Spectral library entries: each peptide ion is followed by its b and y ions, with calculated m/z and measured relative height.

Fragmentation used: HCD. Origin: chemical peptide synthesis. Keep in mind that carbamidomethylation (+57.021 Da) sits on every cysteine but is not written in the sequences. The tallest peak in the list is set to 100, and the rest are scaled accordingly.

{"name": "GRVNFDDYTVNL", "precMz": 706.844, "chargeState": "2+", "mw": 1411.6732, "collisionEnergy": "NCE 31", "mass_to_charge": [132.102, 246.145, 313.198, 345.172, 345.213, 402.685, 427.241, 484.217, 534.741, 574.310, 689.337, 804.363, 967.427, 1068.474, 1167.543, 1281.586], "height": [8, 57, 2, 2, 3, 5, 10, 4, 20, 7, 31, 100, 46, 68, 44, 7], "ion": ["y1+", "y2+", "b3+", "b6++", "y3+", "b7++", "b4+", "b8++", "b9++", "b5+", "b6+", "b7+", "b8+", "b9+", "b10+", "b11+"]}

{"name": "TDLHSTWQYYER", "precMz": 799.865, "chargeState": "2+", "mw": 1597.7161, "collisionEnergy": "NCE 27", "mass_to_charge": [175.119, 217.082, 304.162, 467.225, 554.257, 630.288, 635.286, 655.305, 691.828, 749.341, 758.347, 841.384, 944.426, 969.442, 1045.474, 1132.506, 1269.565], "height": [12, 9, 7, 38, 14, 10, 71, 10, 63, 5, 14, 3, 25, 4, 33, 100, 14], "ion": ["y1+", "b2+", "y2+", "y3+", "b5+", "y4+", "y9++", "b6+", "y10++", "y11++", "y5+", "b7+", "y6+", "b8+", "y7+", "y8+", "y9+"]}

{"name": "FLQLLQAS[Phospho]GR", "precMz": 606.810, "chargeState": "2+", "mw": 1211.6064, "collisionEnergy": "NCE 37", "mass_to_charge": [175.119, 232.140, 261.160, 389.218, 711.319, 824.403], "height": [73, 46, 76, 100, 26, 20], "ion": ["y1+", "y2+", "b2+", "b3+", "y6+", "y7+"]}

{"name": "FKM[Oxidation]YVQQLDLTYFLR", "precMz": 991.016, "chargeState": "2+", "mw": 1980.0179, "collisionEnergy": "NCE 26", "mass_to_charge": [175.119, 276.171, 288.203, 423.206, 435.271, 586.269, 598.335, 685.338, 699.382, 812.466, 813.396, 853.435, 917.482, 927.493, 941.455, 1040.578, 1054.539, 1168.636, 1282.650, 1296.695, 1383.698, 1395.763, 1558.826, 1705.862], "height": [21, 55, 6, 30, 30, 21, 32, 66, 26, 40, 19, 26, 17, 55, 17, 47, 21, 51, 13, 100, 6, 28, 34, 4], "ion": ["y1+", "b2+", "y2+", "b3+", "y3+", "b4+", "y4+", "b5+", "y5+", "y6+", "b6+", "y13++", "y14++", "y7+", "b7+", "y8+", "b8+", "y9+", "b10+", "y10+", "b11+", "y11+", "y12+", "y13+"]}

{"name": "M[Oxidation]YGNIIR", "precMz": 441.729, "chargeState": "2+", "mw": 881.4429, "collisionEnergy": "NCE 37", "mass_to_charge": [175.119, 288.203, 311.106, 401.287, 515.330, 572.352, 735.415], "height": [60, 28, 5, 15, 28, 100, 33], "ion": ["y1+", "y2+", "b2+", "y3+", "y4+", "y5+", "y6+"]}

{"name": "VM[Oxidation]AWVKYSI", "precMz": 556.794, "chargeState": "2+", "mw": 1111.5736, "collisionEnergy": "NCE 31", "mass_to_charge": [132.102, 219.134, 247.111, 318.148, 382.197, 504.228, 510.292, 603.296, 609.361, 731.391, 795.440, 866.477, 894.454, 981.486, 1013.512], "height": [37, 51, 100, 54, 18, 31, 85, 17, 59, 6, 42, 73, 13, 9, 12], "ion": ["y1+", "y2+", "b2+", "b3+", "y3+", "b4+", "y4+", "b5+", "y5+", "b6+", "y6+", "y7+", "b7+", "b8+", "y8+"]}

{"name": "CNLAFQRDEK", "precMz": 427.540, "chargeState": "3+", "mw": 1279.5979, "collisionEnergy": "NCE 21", "mass_to_charge": [147.113, 274.145, 275.081, 276.155, 338.175, 388.165, 411.709, 447.227, 459.202, 503.232, 503.769, 560.791, 567.753, 675.342, 822.410, 893.448], "height": [8, 2, 33, 60, 7, 19, 55, 79, 7, 65, 100, 49, 6, 3, 5, 3], "ion": ["y1+", "y4++", "b2+", "y2+", "y5++", "b3+", "y6++", "y7++", "b4+", "b8++", "y8++", "y9++", "b9++", "y5+", "y6+", "y7+"]}

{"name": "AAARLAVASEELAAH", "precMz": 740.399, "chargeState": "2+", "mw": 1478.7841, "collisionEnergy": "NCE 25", "mass_to_charge": [156.077, 227.114, 298.151, 370.220, 411.235, 470.764, 535.285, 540.278, 554.341, 591.828, 627.346, 653.409, 662.865, 669.362, 724.446, 756.352, 811.478, 827.389, 926.458, 940.521, 997.495, 1069.564, 1110.579, 1182.648, 1253.685, 1324.722], "height": [100, 38, 15, 2, 7, 2, 14, 4, 2, 14, 11, 7, 4, 3, 5, 3, 2, 4, 2, 5, 2, 14, 2, 10, 21, 57], "ion": ["y1+", "y2+", "y3+", "b4+", "y4+", "b10++", "b11++", "y5+", "b6+", "b12++", "b13++", "b7+", "b14++", "y13++", "b8+", "y7+", "b9+", "y8+", "y9+", "b10+", "y10+", "b11+", "y11+", "b12+", "b13+", "b14+"]}

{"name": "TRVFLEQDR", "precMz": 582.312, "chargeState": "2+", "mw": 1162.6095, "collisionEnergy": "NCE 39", "mass_to_charge": [175.119, 258.156, 290.146, 357.224, 418.204, 504.293, 531.788, 547.247, 617.377, 660.331, 746.420, 807.400, 906.468, 989.505], "height": [100, 16, 3, 3, 12, 10, 4, 12, 7, 16, 13, 22, 22, 14], "ion": ["y1+", "b2+", "y2+", "b3+", "y3+", "b4+", "y8++", "y4+", "b5+", "y5+", "b6+", "y6+", "y7+", "b8+"]}

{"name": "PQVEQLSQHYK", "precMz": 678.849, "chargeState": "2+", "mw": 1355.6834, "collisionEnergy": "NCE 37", "mass_to_charge": [147.113, 226.119, 310.176, 325.187, 447.235, 454.230, 575.294, 582.288, 662.326, 775.410, 903.468, 910.463, 1032.511, 1131.579, 1259.638], "height": [9, 100, 20, 19, 28, 8, 5, 6, 20, 13, 8, 2, 23, 27, 2], "ion": ["y1+", "b2+", "y2+", "b3+", "y3+", "b4+", "y4+", "b5+", "y5+", "y6+", "y7+", "b8+", "y8+", "y9+", "y10+"]}

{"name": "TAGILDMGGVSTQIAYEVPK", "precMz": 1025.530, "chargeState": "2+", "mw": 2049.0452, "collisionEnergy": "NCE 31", "mass_to_charge": [147.113, 173.092, 230.114, 244.166, 343.198, 343.234, 456.282, 472.277, 571.309, 635.340, 702.349, 706.377, 816.392, 819.461, 915.460, 947.520, 1002.492, 1048.567, 1135.599, 1231.599, 1234.668, 1291.689, 1348.711, 1479.751, 1594.778, 1707.862], "height": [9, 26, 100, 94, 48, 19, 10, 17, 15, 28, 5, 34, 5, 13, 4, 11, 7, 18, 63, 3, 13, 29, 77, 36, 52, 33], "ion": ["y1+", "b2+", "b3+", "y2+", "b4+", "y3+", "b5+", "y4+", "b6+", "y5+", "b7+", "y6+", "b9+", "y7+", "b10+", "y8+", "b11+", "y9+", "y10+", "b13+", "y11+", "y12+", "y13+", "y14+", "y15+", "y16+"]}

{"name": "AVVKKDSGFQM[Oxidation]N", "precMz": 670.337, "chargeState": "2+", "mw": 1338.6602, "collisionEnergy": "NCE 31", "mass_to_charge": [133.061, 171.113, 270.181, 280.096, 408.155, 526.371, 530.793, 535.750, 585.285, 604.311, 641.398, 728.430, 932.520, 942.399, 1060.579, 1070.494, 1169.562], "height": [12, 78, 25, 100, 17, 12, 22, 12, 61, 25, 22, 13, 25, 30, 59, 45, 22], "ion": ["y1+", "b2+", "b3+", "y2+", "y3+", "b5+", "b10++", "y9++", "y10++", "b11++", "b6+", "b7+", "b9+", "y8+", "b10+", "y9+", "y10+"]}

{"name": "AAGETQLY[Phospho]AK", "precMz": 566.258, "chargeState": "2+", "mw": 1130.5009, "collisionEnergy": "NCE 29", "mass_to_charge": [143.081, 147.113, 200.103, 218.150, 329.146, 351.665, 402.189, 430.193, 461.180, 466.710, 495.221, 530.739, 558.252, 574.264, 671.336, 702.322, 803.370, 932.412, 989.434, 1060.471], "height": [44, 6, 21, 14, 14, 2, 18, 4, 43, 2, 12, 17, 4, 51, 4, 15, 100, 10, 97, 7], "ion": ["b2+", "y1+", "b3+", "y2+", "b4+", "y5++", "y6++", "b5+", "y3+", "y7++", "y8++", "y9++", "b6+", "y4+", "b7+", "y5+", "y6+", "y7+", "y8+", "y9+"]}